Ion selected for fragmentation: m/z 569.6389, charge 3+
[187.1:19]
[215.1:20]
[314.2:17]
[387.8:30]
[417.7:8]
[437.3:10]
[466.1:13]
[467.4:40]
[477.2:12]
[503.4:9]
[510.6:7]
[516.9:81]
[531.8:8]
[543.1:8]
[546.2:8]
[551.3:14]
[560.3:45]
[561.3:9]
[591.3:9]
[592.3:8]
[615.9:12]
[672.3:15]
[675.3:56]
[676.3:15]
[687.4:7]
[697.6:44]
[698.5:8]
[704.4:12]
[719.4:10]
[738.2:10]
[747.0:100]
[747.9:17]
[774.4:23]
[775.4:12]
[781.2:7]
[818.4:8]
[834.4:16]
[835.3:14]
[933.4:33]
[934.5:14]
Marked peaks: 747.0 [y(13)^2+]; 516.9 [b(9)^2+]; 675.3 [y(6)]; 560.3 [y(5)]; 697.6 [y(12)^2+]; 467.4 [b(8)^2+]; 933.4 [b(8)]; 387.8 [y(7)^2+]; 774.4 [y(7)]; 215.1 [b(2)]; 187.1 [a(2)]; 314.2 [b(3)]; 834.4 [b(7)]; 676.3 [y(6) isotope]; 934.5 [b(8) isotope]; 615.9 [y(11)^2+]; 477.2 [b(4)]; 775.4 [y(7) isotope]; 437.3 [y(8)^2+]; 503.4 [y(4)]; 561.3 [y(5) isotope]; 417.7 [b(7)^2+]; 546.2 [a(5)]; 687.4 [b(6)]; 510.6 [y(9)^2+]; 781.2 [b(14)^2+]
Sequence: DVVYPLFVVDGENIK (confidence 99%)
Modifications: none
Elemental formula: C80H123N17O24
Monoisotopic mass: 1705.8927 Da
Matched intensity: 81%
Bond coverage: 10 of 14
Neutral mass: 1705.895 Da
Residues whose order the peaks leave open: D1-V2, P5-L6, E12-I14

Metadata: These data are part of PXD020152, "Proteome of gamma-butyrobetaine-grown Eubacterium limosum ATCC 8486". Source species: Eubacterium limosum. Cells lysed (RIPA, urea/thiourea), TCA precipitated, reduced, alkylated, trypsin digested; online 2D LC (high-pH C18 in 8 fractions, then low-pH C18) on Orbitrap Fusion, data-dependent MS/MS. Sample conditions: strain: ATCC 8486; genome: CP019962.1; material: cells; treatment: gamma-butyrobetaine as growth substrate; dose: 50 mM; medium: defined anaerobic low salt medium. Protease used: trypsin. Acquisition instrument: Orbitrap Fusion. Expect fragment mass errors of up to 0.5 m/z.